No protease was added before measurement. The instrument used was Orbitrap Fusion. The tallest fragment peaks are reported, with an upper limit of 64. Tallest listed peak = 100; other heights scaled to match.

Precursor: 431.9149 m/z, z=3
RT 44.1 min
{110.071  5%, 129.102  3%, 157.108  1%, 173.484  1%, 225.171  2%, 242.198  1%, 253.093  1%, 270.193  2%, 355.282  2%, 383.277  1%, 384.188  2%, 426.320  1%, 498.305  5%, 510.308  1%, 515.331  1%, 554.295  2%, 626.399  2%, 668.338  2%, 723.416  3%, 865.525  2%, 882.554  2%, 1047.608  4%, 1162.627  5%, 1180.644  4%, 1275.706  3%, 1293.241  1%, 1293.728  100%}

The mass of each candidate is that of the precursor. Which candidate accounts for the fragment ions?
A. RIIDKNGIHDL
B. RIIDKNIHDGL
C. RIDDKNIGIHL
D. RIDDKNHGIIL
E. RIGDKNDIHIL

Best fit: A
Matched b and y fragment ions: 9 for A, 7 for B, 2 for C, 2 for D and 2 for E.

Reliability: near certain
Annotation: 384.188 y3, 554.295 y5, 668.338 y6, 270.193 b2, 383.277 b3, 498.305 b4, 626.399 b5, 1047.608 b9, 1162.627 b10, 723.416 b6-17, 242.198 a2, 355.282 a3, 1293.728 precursor, 110.071 imm H